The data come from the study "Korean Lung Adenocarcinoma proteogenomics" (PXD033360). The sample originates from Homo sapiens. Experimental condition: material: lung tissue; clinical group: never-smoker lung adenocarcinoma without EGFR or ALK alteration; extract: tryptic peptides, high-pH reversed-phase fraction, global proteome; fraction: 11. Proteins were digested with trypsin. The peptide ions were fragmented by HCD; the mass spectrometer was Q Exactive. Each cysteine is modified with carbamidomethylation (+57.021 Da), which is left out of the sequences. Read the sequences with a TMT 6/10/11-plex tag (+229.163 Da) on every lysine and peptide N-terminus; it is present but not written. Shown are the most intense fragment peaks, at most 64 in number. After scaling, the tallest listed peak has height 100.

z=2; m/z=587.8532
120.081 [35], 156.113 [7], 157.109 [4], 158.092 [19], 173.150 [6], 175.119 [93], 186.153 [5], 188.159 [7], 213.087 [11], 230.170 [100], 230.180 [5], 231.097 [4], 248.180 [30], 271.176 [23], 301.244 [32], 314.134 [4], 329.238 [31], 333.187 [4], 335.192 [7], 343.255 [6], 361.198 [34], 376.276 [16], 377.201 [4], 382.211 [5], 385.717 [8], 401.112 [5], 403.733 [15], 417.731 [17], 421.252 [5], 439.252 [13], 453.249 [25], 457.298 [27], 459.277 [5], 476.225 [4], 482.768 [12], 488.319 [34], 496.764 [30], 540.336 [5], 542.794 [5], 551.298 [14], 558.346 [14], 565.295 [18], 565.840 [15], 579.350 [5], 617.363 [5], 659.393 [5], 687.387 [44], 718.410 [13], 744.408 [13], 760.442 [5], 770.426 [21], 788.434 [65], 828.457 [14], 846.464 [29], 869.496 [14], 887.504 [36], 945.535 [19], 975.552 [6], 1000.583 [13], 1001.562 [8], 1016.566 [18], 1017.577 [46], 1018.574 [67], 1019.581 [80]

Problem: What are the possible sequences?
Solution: VQTETVLR (prob. 99%)

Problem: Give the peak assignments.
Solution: y1-H2O at 157.109, y1-NH3 at 158.092, y1 at 175.119, int TE-H2O at 213.087, whole tag at 230.170, int TE at 231.097, y2-NH3 at 271.176, a1 at 301.244, b1 at 329.238, b2 at 457.298, y4 at 488.319, b3-H2O at 540.336, b3 at 558.346, y5 at 617.363, a4 at 659.393, b4 at 687.387, y6 at 718.410, a5 at 760.442, b5-H2O at 770.426, b5 at 788.434, y7-H2O at 828.457, y7 at 846.464, b6-H2O at 869.496, b6 at 887.504, b7 at 1000.583

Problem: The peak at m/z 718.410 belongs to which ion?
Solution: The peak at m/z 718.410 is y6: the last 6 residues (TETVLR), charge 1+.

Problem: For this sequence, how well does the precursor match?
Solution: The expected m/z is 587.8533, making the error -0.2 ppm.